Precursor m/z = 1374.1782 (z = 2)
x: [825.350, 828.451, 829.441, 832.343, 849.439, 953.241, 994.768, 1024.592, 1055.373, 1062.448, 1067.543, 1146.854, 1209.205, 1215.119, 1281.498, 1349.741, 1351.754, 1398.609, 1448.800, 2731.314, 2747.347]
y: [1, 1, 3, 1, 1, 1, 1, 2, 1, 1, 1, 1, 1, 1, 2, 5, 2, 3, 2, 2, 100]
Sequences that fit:
- SQFFEQGSSDSVVPDLPVPTISAPSR | 60%
Matched peaks: prec = 2747.35; y13 = 1349.74; b13 = 1398.61; y14 = 1448.80; y8 = 828.45

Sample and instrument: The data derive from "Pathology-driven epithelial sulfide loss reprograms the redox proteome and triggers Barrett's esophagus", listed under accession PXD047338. Organism of origin: Homo sapiens. Conditions of this sample: material: esophageal biopsy. The sample was digested using trypsin. Instrument used: timsTOF Pro 2.